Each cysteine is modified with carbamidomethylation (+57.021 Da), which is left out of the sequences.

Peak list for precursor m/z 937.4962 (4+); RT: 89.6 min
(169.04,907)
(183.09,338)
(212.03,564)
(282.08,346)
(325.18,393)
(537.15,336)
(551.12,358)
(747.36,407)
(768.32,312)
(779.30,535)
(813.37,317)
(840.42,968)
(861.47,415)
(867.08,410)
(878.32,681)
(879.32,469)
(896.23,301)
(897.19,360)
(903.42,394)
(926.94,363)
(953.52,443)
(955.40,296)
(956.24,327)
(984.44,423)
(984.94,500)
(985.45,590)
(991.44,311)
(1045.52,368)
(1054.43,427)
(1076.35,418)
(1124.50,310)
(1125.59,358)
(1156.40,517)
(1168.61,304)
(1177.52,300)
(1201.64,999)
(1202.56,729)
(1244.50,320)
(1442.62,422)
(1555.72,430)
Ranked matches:
1. APLPNLEALHQVEIELSEHALTTDTAIHTDNLLK 60%
2. anything else 40%
Assigned peaks:
b2 169.04
b3 282.08
y21(3+) 779.30
y7 840.42
y8 953.52
y10 1125.59
y13 1442.62
y14 1555.72

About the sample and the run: Proteolysis was carried out with trypsin. Which fragmentation method? HCD. Fragment m/z values are accurate only to about 0.5.